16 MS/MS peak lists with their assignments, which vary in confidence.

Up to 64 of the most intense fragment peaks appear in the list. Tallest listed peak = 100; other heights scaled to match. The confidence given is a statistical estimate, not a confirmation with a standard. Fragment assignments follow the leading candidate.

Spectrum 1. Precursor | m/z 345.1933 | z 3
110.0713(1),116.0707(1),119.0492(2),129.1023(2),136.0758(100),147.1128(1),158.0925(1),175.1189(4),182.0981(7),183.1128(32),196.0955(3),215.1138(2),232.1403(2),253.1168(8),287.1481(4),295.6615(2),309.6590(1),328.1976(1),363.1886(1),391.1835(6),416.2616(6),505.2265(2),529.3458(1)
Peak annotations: y1 = 175.1189, y2 = 232.1403, y4 = 416.2616, y5 = 529.3458, b3 = 391.1835, b3++ = 196.0955, b4 = 505.2265, b4++ = 253.1168, b5++ = 309.6590, y1-NH3 = 158.0925, y2-NH3 = 215.1138, y3-NH3 = 328.1976, a3 = 363.1886, immonium H = 110.0713
Top candidate: RN(-nh3)HNLALGR
Estimated probability: 70%
Other candidates: none of these, 30%

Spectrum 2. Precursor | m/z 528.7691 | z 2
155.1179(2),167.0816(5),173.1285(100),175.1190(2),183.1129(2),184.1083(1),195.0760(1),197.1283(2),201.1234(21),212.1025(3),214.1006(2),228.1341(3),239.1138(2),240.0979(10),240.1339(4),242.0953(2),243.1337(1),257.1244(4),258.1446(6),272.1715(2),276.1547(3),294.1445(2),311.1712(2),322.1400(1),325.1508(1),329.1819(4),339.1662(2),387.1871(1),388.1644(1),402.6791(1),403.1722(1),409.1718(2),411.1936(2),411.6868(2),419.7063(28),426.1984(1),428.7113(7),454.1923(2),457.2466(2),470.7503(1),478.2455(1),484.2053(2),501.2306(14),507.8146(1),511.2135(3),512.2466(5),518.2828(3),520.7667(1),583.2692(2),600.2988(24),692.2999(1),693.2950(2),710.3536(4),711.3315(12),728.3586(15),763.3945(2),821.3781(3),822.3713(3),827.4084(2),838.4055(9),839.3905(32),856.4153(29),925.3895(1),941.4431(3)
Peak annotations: y2 = 276.1547, y4 = 501.2306, y5 = 600.2988, y6 = 728.3586, y7 = 856.4153, y7++ = 428.7113, y8++ = 478.2455, b2 = 201.1234, b3 = 329.1819, y2-H2O = 258.1446, y3-NH3 = 387.1871, y4-NH3 = 484.2053, y5-NH3 = 583.2692, y6-H2O = 710.3536, y6-NH3 = 711.3315, y7-H2O = 838.4055, y7-NH3 = 839.3905, y7-H2O++ = 419.7063, b2-H2O = 183.1129, b3-H2O = 311.1712, a2 = 173.1285, int VQ = 228.1341, int QQ = 257.1244, int QVN(-nh3) = 325.1508, int VN(-nh3)QE = 454.1923
Top candidate: TVQQVN(-nh3)QEK
Estimated probability: 40%
Other candidates: TVQQVNQ(-nh3)EK, 35%; none of these, 25%
Same sequence; the site is what is uncertain.

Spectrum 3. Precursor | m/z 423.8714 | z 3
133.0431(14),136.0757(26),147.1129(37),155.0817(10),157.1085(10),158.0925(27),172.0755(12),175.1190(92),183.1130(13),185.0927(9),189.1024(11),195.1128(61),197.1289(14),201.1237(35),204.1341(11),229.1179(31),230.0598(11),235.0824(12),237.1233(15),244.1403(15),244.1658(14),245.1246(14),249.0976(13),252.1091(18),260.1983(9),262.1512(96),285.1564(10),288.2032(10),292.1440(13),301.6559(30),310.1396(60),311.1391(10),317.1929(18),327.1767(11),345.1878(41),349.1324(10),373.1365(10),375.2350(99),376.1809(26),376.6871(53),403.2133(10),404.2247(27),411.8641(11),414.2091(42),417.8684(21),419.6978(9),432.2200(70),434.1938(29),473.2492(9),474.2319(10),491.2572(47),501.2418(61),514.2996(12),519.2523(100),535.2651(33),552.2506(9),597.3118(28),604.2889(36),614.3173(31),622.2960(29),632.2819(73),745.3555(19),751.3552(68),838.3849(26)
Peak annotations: y1 = 175.1190, y2 = 262.1512, y3 = 375.2350, y4 = 535.2651, y5 = 604.2889, y6 = 751.3552, y6++ = 376.1809, y7 = 838.3849, y7++ = 419.6978, b2 = 244.1403, b3 = 345.1878, b4 = 432.2200, b5 = 519.2523, y1-H2O = 157.1085, y1-NH3 = 158.0925, y2-NH3 = 245.1246, b3-H2O = 327.1767, b4-H2O = 414.2091, b5-H2O = 501.2418, a3 = 317.1929, a4 = 404.2247, a5 = 491.2572, parent-H2O+++ = 417.8684, int LS-H2O = 183.1130, int LS = 201.1237, int S(-h2o)C(cam) = 230.0598, immonium C(cam) = 133.0431
Top candidate: RSTSSFS(-h2o)C(cam)LSR
Estimated probability: 90%
Other candidates: n/a
PTMs: dehydration on S7 and carbamidomethylation on C8; Calculated mass: 1268.5932 Da; Mass error: -0.6 ppm; Share of listed intensity explained: 58%

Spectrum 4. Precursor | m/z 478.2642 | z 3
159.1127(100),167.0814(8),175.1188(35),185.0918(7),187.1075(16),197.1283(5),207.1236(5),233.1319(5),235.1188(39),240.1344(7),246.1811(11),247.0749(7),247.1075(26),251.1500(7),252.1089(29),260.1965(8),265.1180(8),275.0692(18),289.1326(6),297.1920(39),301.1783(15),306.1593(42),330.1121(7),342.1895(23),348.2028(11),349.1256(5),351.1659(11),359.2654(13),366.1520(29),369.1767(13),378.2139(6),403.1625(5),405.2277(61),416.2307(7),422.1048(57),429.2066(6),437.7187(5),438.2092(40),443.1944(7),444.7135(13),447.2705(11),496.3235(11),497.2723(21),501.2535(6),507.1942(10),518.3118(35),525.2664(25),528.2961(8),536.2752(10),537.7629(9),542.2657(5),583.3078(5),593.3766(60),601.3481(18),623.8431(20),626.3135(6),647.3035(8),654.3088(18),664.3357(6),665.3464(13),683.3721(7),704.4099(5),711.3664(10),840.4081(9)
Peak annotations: y2 = 246.1811, y3 = 359.2654, y4 = 496.3235, y5 = 593.3766, y5++ = 297.1920, y11++ = 623.8431, y11+++ = 416.2307, b2 = 187.1075, b7 = 711.3664, b8 = 840.4081, b10++ = 537.7629, y6-H2O = 704.4099, a2 = 159.1127, a7 = 683.3721, int PHL = 348.2028, int PHLV = 447.2705
Top candidate: SVKEN(-nh3)GLEPHLVK
Estimated probability: 70%
Other candidates: none of these, 30%

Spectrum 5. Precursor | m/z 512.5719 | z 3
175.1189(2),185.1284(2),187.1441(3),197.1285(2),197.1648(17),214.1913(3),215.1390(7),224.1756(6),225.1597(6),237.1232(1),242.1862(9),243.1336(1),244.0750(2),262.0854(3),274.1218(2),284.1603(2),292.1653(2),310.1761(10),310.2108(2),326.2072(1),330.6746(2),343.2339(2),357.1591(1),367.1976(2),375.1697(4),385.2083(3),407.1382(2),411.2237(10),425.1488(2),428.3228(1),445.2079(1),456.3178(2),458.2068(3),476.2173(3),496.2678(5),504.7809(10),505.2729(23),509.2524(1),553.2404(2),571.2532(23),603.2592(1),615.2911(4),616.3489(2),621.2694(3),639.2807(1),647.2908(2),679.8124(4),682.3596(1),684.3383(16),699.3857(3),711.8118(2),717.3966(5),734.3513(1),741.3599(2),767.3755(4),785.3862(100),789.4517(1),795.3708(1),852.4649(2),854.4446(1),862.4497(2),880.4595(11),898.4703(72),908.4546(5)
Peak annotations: y1 = 175.1189, y5++ = 330.6746, y8++ = 509.2524, y10++ = 647.2908, y11++ = 711.8118, b2 = 243.1336, y10-CH4SO++ = 615.2911, y11-CH4SO++ = 679.8124, a2 = 215.1390
Top candidate: IEEM(ox)LEN(deam)AERER
Estimated probability: 45%
Other candidates: none of these, 55%

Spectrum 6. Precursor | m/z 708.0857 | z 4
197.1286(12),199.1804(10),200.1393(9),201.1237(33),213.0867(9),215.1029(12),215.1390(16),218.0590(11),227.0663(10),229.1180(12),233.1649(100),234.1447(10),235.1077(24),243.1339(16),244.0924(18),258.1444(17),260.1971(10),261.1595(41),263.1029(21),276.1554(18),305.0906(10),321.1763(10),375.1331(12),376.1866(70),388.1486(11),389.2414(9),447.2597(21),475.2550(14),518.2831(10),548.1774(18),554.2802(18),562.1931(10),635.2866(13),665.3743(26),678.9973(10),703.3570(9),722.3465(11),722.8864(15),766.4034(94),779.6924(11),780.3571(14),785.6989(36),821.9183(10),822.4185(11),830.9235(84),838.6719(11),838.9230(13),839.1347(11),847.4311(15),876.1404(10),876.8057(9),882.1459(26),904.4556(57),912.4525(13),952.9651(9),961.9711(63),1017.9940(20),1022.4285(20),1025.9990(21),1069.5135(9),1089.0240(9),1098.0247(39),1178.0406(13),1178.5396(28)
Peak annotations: y2 = 276.1554, y3 = 389.2414, y4 = 518.2831, y10++ = 665.3743, y11++ = 722.8864, y12++ = 766.4034, y13++ = 830.9235, y13+++ = 554.2802, y14++ = 904.4556, y15++ = 961.9711, y16++ = 1025.9990, y17++ = 1069.5135, y18++ = 1098.0247, y19++ = 1178.0406, y19+++ = 785.6989, b2 = 261.1595, b3 = 376.1866, b4 = 475.2550, b5 = 635.2866, b9 = 1022.4285, y2-H2O = 258.1444, y13-H2O++ = 821.9183, y13-NH3++ = 822.4185, y15-H2O++ = 952.9651, y18-H2O++ = 1089.0240, a2 = 233.1649, a4 = 447.2597, int DL-CO = 201.1237, int DV = 215.1029, int EI-CO = 215.1390, int C(cam)G = 218.0590, int DL = 229.1180, int FD-CO = 235.1077, int EI = 243.1339, int QD = 244.0924, int FD = 263.1029, int C(cam)GS = 305.0906, int DVC(cam) = 375.1331, int GSQD = 388.1486, y19++ 13C = 1178.5396
Top candidate: LFDVC(cam)GSQDFESDLDRLK(cam)EEIEK
Estimated probability: 60%
Other candidates: LFDVC(cam)GSQDFESDLDRLKE(cam)EIEK, 10%; LFDVC(cam)GSQDFESDLD(cam)RLKEEIEK, 5%; none of these, 25%
Same sequence; the site is what is uncertain.

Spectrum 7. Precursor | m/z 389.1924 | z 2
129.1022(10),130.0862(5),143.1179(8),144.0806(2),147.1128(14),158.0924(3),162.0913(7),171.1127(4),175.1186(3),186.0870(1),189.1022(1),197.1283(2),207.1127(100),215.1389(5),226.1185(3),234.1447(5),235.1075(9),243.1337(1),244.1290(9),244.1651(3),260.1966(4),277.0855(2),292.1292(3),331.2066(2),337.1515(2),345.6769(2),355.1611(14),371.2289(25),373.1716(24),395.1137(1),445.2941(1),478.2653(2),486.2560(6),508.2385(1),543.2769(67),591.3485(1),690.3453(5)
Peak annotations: y1 = 147.1128, y2 = 244.1290, y3 = 373.1716, y4 = 486.2560, y5 = 543.2769, y6 = 690.3453, y6++ = 345.6769, b2 = 235.1075, b3 = 292.1292, y1-H2O = 129.1022, y1-NH3 = 130.0862, y2-H2O = 226.1185, y3-H2O = 355.1611, a2 = 207.1127, int GI-CO = 143.1179, int GI = 171.1127, int IE-CO = 215.1389, int IE = 243.1337
Top candidate: SFGIED(-h2o)K
Estimated probability: 90%
Other candidates: n/a
PTMs: dehydration on D6; Calculated mass: 776.3705 Da; Mass error: -0.3 ppm; Share of listed intensity explained: 81%

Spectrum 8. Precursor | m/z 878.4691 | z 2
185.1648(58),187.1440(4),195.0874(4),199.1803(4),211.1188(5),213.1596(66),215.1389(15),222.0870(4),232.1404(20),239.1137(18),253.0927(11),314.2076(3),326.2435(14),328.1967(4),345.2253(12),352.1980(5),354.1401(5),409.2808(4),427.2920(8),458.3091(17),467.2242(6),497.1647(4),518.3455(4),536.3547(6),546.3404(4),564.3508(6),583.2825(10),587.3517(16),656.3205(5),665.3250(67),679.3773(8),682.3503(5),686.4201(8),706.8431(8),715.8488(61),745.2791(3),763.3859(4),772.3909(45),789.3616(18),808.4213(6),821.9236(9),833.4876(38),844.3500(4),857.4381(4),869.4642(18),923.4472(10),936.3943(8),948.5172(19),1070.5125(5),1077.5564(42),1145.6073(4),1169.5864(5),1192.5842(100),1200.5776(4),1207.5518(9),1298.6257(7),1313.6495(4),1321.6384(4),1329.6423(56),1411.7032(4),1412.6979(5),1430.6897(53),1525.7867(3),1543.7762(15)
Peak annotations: y2 = 232.1404, y3 = 345.2253, y4 = 458.3091, y5 = 587.3517, y6 = 686.4201, y7 = 833.4876, y8 = 948.5172, y9 = 1077.5564, y10 = 1192.5842, y11 = 1329.6423, y11++ = 665.3250, y12 = 1430.6897, y12++ = 715.8488, y13 = 1543.7762, y13++ = 772.3909, y14++ = 821.9236, b2 = 213.1596, b3 = 326.2435, b4 = 427.2920, b5 = 564.3508, b6 = 679.3773, b7 = 808.4213, b8 = 923.4472, b9 = 1070.5125, b10 = 1169.5864, b11 = 1298.6257, b12 = 1411.7032, y3-NH3 = 328.1967, y11-H2O++ = 656.3205, y12-H2O++ = 706.8431, y13-H2O++ = 763.3859, b4-H2O = 409.2808, b5-H2O = 546.3404, a2 = 185.1648, a5 = 536.3547, parent-H2O++ = 869.4642, int IT-CO = 187.1440, int TH-CO = 211.1188, int IT = 215.1389, int TH = 239.1137, int HD = 253.0927, int VIT = 314.2076, int ITH = 352.1980, int THD = 354.1401, int ITHD = 467.2242, int HDED = 497.1647, b12 13C = 1412.6979
Top candidate: LVITHDEDFVELLGR
Estimated probability: 99%
Other candidates: n/a
PTMs: none; Calculated mass: 1754.9203 Da; Mass error: +1.9 ppm; Share of listed intensity explained: 91%; Peptide ends: one end was not made by the enzyme

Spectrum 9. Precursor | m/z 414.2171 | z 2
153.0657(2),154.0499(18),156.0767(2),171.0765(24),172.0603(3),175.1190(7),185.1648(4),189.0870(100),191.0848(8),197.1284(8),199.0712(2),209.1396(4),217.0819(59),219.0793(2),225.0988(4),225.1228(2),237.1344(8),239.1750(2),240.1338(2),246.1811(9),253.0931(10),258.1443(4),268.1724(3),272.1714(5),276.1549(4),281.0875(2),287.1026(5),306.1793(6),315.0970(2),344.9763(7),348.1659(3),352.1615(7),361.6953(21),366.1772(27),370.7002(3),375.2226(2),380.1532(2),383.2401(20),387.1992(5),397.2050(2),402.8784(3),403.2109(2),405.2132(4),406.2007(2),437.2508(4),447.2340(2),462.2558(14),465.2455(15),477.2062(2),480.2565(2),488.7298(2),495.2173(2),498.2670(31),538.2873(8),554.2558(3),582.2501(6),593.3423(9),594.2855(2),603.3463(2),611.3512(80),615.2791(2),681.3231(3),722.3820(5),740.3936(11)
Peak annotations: y2 = 246.1811, y3 = 383.2401, y4 = 498.2670, y5 = 611.3512, y5++ = 306.1793, y6 = 740.3936, y6++ = 370.7002, b2 = 217.0819, b5 = 582.2501, b6 = 681.3231, y4-H2O = 480.2565, y5-H2O = 593.3423, y6-H2O = 722.3820, y6-H2O++ = 361.6953, b2-H2O = 199.0712, a2 = 189.0870, a5 = 554.2558, parent-H2O++ = 405.2132, int HV-CO = 209.1396, int DH-CO = 225.0988, int HV = 237.1344, int DH = 253.0931, int DHV = 352.1615, int IDH = 366.1772, int IDHV = 465.2455, int EIDH = 495.2173
Top candidate: SEIDHVK
Estimated probability: 90%
Other candidates: n/a
PTMs: none; Calculated mass: 826.4185 Da; Mass error: +1.4 ppm; Share of listed intensity explained: 72%

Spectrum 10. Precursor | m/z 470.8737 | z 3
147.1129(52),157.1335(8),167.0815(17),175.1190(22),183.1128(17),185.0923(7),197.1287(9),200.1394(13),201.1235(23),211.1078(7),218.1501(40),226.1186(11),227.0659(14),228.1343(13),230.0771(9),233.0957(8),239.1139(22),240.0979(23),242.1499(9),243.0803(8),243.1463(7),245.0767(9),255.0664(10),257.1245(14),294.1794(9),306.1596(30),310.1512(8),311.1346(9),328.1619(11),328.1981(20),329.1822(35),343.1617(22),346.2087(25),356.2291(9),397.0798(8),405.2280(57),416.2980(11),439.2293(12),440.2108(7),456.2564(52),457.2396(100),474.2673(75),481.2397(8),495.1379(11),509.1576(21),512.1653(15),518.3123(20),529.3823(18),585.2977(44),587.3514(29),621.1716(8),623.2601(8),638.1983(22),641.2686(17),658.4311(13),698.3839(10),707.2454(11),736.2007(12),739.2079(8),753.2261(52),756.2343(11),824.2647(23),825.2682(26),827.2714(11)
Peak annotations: y1 = 147.1129, y2 = 218.1501, y3 = 346.2087, y4 = 474.2673, y5 = 587.3514, y5++ = 294.1794, b2 = 228.1343, b4 = 509.1576, b5 = 638.1983, b6 = 753.2261, b7 = 824.2647, y2-NH3 = 201.1235, y3-H2O = 328.1981, y3-NH3 = 329.1822, y4-H2O = 456.2564, y4-NH3 = 457.2396, b2-NH3 = 211.1078, b5-NH3 = 621.1716, b6-NH3 = 736.2007, a2 = 200.1394, int ED-H2O = 227.0659, int LQ = 242.1499, int ED = 245.0767, int QQ = 257.1245, int QQA = 328.1619
Top candidate: LNDLEDALQQAK with an iron(III) ion in place of three protons (+52.911 Da) (unlocalised)
Estimated probability: 90%
Other candidates: n/a

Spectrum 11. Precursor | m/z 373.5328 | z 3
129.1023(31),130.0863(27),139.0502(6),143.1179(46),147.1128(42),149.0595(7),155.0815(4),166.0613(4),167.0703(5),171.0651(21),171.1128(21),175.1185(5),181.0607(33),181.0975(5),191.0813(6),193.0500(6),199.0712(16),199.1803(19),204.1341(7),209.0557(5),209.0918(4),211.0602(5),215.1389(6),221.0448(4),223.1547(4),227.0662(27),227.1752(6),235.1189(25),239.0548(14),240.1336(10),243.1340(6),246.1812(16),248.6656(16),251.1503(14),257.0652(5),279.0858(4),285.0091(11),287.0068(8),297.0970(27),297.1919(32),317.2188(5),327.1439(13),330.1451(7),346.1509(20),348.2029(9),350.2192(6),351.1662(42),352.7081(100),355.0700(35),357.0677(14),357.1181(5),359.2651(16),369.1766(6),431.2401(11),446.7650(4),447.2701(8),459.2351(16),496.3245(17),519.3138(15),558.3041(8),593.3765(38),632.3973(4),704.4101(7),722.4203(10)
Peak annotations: y1 = 147.1128, y2 = 246.1812, y3 = 359.2651, y4 = 496.3245, y4++ = 248.6656, y5 = 593.3765, y5++ = 297.1919, y6 = 722.4203, y8++ = 446.7650, b2 = 227.0662, y1-H2O = 129.1023, y1-NH3 = 130.0863, y6-H2O = 704.4101, y6-H2O++ = 352.7081, b2-H2O = 209.0557, a2 = 199.0712, int PHL = 348.2029, int HLV = 350.2192, int PHLV = 447.2701
Top candidate: EN(-nh3)GLEPHLVK
Estimated probability: 75%
Other candidates: none of these, 25%

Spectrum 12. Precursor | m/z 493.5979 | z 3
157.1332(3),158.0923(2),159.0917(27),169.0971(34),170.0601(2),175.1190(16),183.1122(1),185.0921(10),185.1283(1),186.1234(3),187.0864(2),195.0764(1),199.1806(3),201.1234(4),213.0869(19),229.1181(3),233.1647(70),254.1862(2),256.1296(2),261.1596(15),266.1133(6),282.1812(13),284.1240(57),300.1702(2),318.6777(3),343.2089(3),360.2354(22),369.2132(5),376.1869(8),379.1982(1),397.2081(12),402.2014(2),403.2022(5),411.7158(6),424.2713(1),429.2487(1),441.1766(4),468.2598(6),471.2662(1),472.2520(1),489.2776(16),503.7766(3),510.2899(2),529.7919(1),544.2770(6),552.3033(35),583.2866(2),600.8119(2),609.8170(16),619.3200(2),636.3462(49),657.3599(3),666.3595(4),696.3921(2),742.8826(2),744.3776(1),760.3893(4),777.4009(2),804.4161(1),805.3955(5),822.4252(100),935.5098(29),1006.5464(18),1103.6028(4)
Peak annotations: y1 = 175.1190, y2 = 360.2354, y3 = 489.2776, y4 = 636.3462, y4++ = 318.6777, y5 = 822.4252, y5++ = 411.7158, y6 = 935.5098, y6++ = 468.2598, y7 = 1006.5464, y7++ = 503.7766, y8 = 1103.6028, y8++ = 552.3033, y9++ = 609.8170, y10++ = 666.3595, b2 = 261.1596, b3 = 376.1869, b5 = 544.2770, b6 = 657.3599, y1-NH3 = 158.0923, y2-NH3 = 343.2089, y3-H2O = 471.2662, y3-NH3 = 472.2520, y4-NH3 = 619.3200, y5-H2O = 804.4161, y5-NH3 = 805.3955, y5-NH3++ = 403.2022, y9-H2O++ = 600.8119, a2 = 233.1647, int AI-CO = 157.1332, int PA = 169.0971, int DP-CO = 185.0921, int AI = 185.1283, int LD-CO = 201.1234, int DP = 213.0869, int LD = 229.1181, int PAI = 282.1812, int DPA = 284.1240, int IW = 300.1702, int LDPA = 397.2081, immonium W = 159.0917
Top candidate: FLDPAIWFEK(cam)R
Estimated probability: 90%
Other candidates: n/a
PTMs: carbamidomethylation on K10; Calculated mass: 1477.7718 Da; Mass error: +0.1 ppm; Share of listed intensity explained: 92%

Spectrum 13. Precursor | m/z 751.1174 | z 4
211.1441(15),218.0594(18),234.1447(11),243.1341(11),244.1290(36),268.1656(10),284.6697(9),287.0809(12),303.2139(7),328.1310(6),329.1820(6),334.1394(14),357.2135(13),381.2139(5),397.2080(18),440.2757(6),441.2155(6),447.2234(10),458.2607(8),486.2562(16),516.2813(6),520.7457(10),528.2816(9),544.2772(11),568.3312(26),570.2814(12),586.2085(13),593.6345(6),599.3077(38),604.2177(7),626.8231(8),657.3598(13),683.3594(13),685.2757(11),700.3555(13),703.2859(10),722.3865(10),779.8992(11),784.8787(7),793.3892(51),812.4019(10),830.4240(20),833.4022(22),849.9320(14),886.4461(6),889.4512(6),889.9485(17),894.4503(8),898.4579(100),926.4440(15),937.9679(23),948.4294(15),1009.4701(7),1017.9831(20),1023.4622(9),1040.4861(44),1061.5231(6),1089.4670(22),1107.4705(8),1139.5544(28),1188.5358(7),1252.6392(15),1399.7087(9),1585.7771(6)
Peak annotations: y2 = 303.2139, y3 = 440.2757, y5 = 568.3312, y5++ = 284.6697, y6 = 683.3594, y7 = 812.4019, y8 = 926.4440, y9 = 1040.4861, y9++ = 520.7457, y10 = 1139.5544, y10++ = 570.2814, y11 = 1252.6392, y11++ = 626.8231, y12 = 1399.7087, y12++ = 700.3555, y14 = 1585.7771, y14++ = 793.3892, y15++ = 849.9320, y16++ = 898.4579, y16+++ = 599.3077, b3 = 244.1290, b4 = 357.2135, b5 = 486.2562, b10 = 1107.4705, y9-NH3 = 1023.4622, y14-NH3++ = 784.8787, y16-H2O++ = 889.4512, y16-NH3++ = 889.9485, b10-H2O = 1089.4670, b11-H2O = 1188.5358, a5 = 458.2607, int PI = 211.1441, int LE = 243.1341, int PIG = 268.1656, int GEF = 334.1394, int PIGE = 397.2080, int IGEF = 447.2234, int VLEW(ox) = 544.2772, int PIGEFL = 657.3598
Top candidate: SGVLEW(ox)C(cam)TGTVPIGEFLVNNEDGAHKR
Estimated probability: 70%
Other candidates: none of these, 30%

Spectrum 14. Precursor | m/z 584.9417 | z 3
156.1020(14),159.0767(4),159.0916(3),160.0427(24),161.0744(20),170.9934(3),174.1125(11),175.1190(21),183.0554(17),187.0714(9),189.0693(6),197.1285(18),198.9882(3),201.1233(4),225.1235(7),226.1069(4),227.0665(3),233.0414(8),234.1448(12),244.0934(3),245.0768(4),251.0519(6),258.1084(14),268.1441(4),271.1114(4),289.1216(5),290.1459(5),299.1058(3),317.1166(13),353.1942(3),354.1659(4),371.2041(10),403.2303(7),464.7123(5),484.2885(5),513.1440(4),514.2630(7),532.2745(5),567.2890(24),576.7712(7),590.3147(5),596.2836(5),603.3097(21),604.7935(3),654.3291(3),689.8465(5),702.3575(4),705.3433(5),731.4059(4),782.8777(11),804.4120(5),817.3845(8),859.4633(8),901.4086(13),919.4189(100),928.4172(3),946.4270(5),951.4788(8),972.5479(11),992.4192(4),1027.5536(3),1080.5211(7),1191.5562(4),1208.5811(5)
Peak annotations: y4 = 590.3147, y5 = 705.3433, y6 = 804.4120, y7 = 951.4788, y8 = 1080.5211, y9 = 1208.5811, y9++ = 604.7935, y10++ = 654.3291, y11++ = 689.8465, y13++ = 782.8777, b2 = 189.0693, y9-NH3 = 1191.5562, y9-NH3++ = 596.2836, a2 = 161.0744
Top candidate: GMGEAVQEFVDK(cam)EEK
Estimated probability: 50%
Other candidates: GMGEAVQEFVDKEEK(cam), 10%; GMGEAVQEFVDKEE(cam)K, 10%; GMGEAVQEFVDKE(cam)EK, 5%; none of these, 25%
Same sequence; the site is what is uncertain.

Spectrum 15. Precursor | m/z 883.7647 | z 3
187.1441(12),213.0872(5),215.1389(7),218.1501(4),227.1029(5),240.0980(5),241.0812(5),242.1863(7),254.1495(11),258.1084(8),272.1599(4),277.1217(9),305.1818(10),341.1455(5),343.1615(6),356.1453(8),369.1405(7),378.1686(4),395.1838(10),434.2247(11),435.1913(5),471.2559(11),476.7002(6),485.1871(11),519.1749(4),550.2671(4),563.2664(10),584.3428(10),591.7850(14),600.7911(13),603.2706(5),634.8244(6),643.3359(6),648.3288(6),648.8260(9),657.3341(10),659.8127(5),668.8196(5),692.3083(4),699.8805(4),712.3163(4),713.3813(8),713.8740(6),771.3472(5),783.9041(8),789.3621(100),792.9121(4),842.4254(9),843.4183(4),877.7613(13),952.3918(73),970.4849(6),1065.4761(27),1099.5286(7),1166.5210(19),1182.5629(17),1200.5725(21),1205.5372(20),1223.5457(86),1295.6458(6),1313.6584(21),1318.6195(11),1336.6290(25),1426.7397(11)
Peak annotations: y2 = 218.1501, y3 = 305.1818, y4 = 434.2247, y5 = 563.2664, y6 = 692.3083, y7 = 789.3621, y7++ = 395.1838, y8 = 952.3918, y8++ = 476.7002, y9 = 1065.4761, y10 = 1166.5210, y11 = 1223.5457, y12 = 1336.6290, y12++ = 668.8196, b2 = 242.1863, b4 = 471.2559, b5 = 584.3428, b6 = 713.3813, b7 = 842.4254, b8 = 970.4849, b9 = 1099.5286, b9++ = 550.2671, b10 = 1200.5725, b10++ = 600.7911, b11 = 1313.6584, b11++ = 657.3341, b12 = 1426.7397, b12++ = 713.8740, b14++ = 792.9121, y7-H2O = 771.3472, y11-H2O = 1205.5372, y11-H2O++ = 603.2706, y12-H2O = 1318.6195, y12-H2O++ = 659.8127, b10-H2O = 1182.5629, b10-H2O++ = 591.7850, b11-H2O = 1295.6458, b11-H2O++ = 648.3288, b11-NH3++ = 648.8260, b14-H2O++ = 783.9041, parent-H2O+++ = 877.7613, int TL-CO = 187.1441, int TL = 215.1389, int PE = 227.1029, int EQ-H2O = 240.0980, int LGT-H2O = 254.1495, int EQ = 258.1084, int LGT = 272.1599, int IM(diox) = 277.1217, int NDI = 343.1615, int PEE = 356.1453, int TIM(diox) = 378.1686, int GTIM(diox) = 435.1913, int PEEE = 485.1871, int M(diox)PEE = 519.1749
Top candidate: LKNDIEEQETLLGTIM(diox)PEEESAK
Estimated probability: 90%
Other candidates: n/a
PTMs: dioxidation on M16; Calculated mass: 2648.2739 Da; Mass error: -0.6 ppm; Share of listed intensity explained: 94%

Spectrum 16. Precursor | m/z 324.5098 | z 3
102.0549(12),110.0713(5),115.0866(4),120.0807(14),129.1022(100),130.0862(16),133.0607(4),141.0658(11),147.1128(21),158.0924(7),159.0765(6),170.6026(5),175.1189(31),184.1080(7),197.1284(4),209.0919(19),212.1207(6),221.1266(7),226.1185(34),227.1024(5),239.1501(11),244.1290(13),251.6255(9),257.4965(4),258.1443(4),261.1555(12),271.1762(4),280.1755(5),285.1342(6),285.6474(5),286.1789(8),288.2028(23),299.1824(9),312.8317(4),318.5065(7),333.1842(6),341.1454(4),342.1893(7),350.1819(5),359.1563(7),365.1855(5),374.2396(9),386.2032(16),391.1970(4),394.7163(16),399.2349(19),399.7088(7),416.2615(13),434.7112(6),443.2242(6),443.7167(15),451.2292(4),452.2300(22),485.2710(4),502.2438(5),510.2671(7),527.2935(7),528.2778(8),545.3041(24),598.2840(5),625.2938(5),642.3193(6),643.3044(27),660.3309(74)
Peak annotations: y1 = 147.1128, y2 = 261.1555, y3 = 374.2396, b5 = 598.2840, y1-H2O = 129.1022, y1-NH3 = 130.0862, y2-NH3 = 244.1290, y4-H2O = 485.2710, b2-H2O = 239.1501, b2-H2O++ = 120.0807, b3-H2O = 350.1819, b4-H2O = 451.2292, b4-H2O++ = 226.1185, parent-H2O+++ = 318.5065, immonium E = 102.0549
Top candidate: QKE(-h2o)TELNK
Estimated probability: 45%
Other candidates: QKET(-h2o)ELNK, 40%; none of these, 15%
Same sequence; the site is what is uncertain.

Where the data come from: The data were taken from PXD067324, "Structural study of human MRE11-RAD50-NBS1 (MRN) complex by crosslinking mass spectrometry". Species: Homo sapiens. Crosslinking mass spectrometry of purified recombinant human MRE11-RAD50-NBS1 (MRN) complex bound to DNA in the presence of ATM, to support cryo-EM structural models of DNA end sensing. One crosslinked gel sample was injected twice with two stepped collision energy settings. Digestion protease: trypsin. The instrument in this experiment was Orbitrap Exploris 480. Processing: isotope clusters collapsed and converted to charge 1; other peaks left as measured.